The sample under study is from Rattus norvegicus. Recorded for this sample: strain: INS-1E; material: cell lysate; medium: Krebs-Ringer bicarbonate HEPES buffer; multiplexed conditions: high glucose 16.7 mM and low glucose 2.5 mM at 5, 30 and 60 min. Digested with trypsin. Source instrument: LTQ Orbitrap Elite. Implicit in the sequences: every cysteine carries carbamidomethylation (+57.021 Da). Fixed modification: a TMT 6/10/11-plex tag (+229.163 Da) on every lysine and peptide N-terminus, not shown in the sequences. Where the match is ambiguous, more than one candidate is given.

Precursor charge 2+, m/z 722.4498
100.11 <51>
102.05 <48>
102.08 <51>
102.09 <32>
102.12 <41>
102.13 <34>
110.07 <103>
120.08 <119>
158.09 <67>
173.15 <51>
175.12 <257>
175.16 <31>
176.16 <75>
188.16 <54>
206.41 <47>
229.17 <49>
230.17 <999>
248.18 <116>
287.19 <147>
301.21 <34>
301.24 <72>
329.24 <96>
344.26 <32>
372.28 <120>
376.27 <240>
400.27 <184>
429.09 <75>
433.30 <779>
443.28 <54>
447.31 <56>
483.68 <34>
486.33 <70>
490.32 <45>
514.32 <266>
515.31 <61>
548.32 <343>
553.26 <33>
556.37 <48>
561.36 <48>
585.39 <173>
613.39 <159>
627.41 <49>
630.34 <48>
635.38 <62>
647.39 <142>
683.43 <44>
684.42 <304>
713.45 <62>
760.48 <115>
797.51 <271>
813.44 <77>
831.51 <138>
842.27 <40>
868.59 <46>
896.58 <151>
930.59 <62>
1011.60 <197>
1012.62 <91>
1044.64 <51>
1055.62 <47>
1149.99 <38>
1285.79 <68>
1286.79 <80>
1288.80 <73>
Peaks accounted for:
* 376.27 = y(1) +K
* 433.30 = y(2) +G
* 548.32 = y(3) +N[Deamidated]
* 647.39 = y(4) +V
* 760.48 = y(5) +L
* 831.51 = y(6) +A
* 287.19 = b(1) +G
* 400.27 = b(2) +I
* 514.32 = b(3) +N
* 613.39 = b(4) +V
* 684.42 = b(5) +A
* 797.51 = b(6) +L
* 896.58 = b(7) +V
* 1011.60 = b(8) +N[Deamidated]
* 372.28 = a(2)
* 486.33 = a(3)
* 585.39 = a(4)
* 713.45 = p-H2O²⁺
* 230.17 = intact tag
Peptide: GINVALVN[Deamidated]GK
Est. probability: 0.99
PTMs: deamidation on N8; Elemental formula: C59[13C]8H116N14[15N]2O18; Precursor error: -0.8 ppm; Bond coverage: 9 of 9; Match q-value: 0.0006; From protein: Protein FAM3C (Fam3c, Q810F4); Position in protein: 103-112